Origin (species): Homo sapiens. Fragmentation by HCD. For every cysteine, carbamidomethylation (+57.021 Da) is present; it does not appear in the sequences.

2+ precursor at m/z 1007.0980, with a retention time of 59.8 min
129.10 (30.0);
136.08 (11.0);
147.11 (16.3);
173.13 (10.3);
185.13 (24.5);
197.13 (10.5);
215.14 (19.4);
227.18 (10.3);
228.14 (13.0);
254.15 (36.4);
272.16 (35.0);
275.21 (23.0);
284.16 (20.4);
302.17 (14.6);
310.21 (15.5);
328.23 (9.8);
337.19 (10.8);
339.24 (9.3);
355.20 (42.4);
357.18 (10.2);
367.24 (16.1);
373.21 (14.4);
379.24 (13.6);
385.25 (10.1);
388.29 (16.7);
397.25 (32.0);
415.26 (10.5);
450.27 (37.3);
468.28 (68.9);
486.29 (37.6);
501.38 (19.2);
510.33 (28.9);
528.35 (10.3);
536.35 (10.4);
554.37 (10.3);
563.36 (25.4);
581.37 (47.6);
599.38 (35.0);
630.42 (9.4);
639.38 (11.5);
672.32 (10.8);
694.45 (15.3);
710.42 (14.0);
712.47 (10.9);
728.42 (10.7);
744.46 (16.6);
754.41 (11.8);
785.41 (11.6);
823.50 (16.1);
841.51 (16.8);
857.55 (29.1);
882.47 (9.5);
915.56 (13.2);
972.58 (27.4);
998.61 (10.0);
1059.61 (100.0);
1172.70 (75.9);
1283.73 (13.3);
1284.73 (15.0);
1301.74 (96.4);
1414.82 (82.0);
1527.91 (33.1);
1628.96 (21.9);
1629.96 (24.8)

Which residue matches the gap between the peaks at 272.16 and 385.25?
The residue matching the gap of 113.09 is leucine or isoleucine (L/I), residue mass 113.08.

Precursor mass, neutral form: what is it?
The calculation (m/z − 1.00728) × 2 returns 2012.181 Da.

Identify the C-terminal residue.
It is lysine (K).

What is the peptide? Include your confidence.
IASLTLLEISDLNELLKK
Probability: 0.99

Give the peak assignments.
1059.61 (y9) | 1301.74 (y11) | 1414.82 (y12) | 1172.70 (y10) | 468.28 (b5-H2O) | 581.37 (b6-H2O) | 486.29 (b5) | 254.15 (b3-H2O) | 272.16 (b3) | 599.38 (b6) | 1527.91 (y13) | 129.10 (y1-H2O) | 857.55 (y7) | 972.58 (y8) | 1629.96 (y14 iso1) | 185.13 (b2) | 275.21 (y2) | 1628.96 (y14) | 284.16 (int. SLT-H2O) | 215.14 (int. LT) | 501.38 (y4) | 841.51 (b8) | 388.29 (y3) | 744.46 (y6) | 147.11 (y1) | 367.24 (b4-H2O) | 823.50 (b8-H2O) | 310.21 (int. LTL-H2O) | 694.45 (b7-H2O) | 1284.73 (y11-H2O iso1) | 302.17 (int. SLT) | 373.21 (int. ASLT) | 1283.73 (y11-H2O) | 228.14 (int. LN) | 712.47 (b7) | 415.26 (int. SLTL) | 197.13 (int. LT-H2O) | 227.18 (int. LL) | 357.18 (int. LNE) | 385.25 (b4) | 328.23 (int. LTL) | 630.42 (y5)

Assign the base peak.
The ion y9 gives the peak at m/z 1059.61; it corresponds to the last 9 residues (SDLNELLKK), charge 1+.

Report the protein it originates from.
Large ribosomal subunit protein bL12m (MRPL12, P52815), residues 71 to 88.